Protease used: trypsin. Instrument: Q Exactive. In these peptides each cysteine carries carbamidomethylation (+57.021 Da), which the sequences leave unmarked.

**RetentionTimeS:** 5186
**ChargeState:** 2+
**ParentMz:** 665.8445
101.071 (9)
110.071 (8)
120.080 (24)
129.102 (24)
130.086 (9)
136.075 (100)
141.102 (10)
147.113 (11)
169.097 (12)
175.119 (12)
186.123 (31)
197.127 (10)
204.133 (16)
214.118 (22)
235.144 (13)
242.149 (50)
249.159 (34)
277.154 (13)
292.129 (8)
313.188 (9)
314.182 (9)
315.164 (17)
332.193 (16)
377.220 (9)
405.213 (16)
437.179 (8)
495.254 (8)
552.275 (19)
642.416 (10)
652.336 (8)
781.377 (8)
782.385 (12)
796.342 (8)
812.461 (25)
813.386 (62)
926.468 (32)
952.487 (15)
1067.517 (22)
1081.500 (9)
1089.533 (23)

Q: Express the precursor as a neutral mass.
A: 1329.674 Da, calculated as (m/z − 1.00728) × 2.

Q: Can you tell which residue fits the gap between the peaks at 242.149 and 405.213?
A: gap=163.064; residue=tyrosine (Y); residue mass=163.063

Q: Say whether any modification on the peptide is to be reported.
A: None to report.

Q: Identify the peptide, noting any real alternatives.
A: GAIYIFNGYQGK
ID confidence: almost certain
Other possibilities: -

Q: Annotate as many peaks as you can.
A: a2 (101.07) | immonium F (120.08) | y1-H2O (129.10) | y1-NH3 (130.09) | immonium Y (136.08) | y1 (147.11) | y2-H2O (186.12) | y2 (204.13) | b3 (242.15) | internal IY-CO (249.16) | internal IY (277.15) | internal YQ (292.13) | y3-H2O (314.18) | y3-NH3 (315.16) | y3 (332.19) | a4 (377.22) | b4 (405.21) | y4 (495.25) | y5 (552.28) | y7 (813.39) | y8 (926.47) | y9 (1089.53)

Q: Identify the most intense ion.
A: The signal at m/z 136.075 is annotated immonium Y: the immonium ion of tyrosine.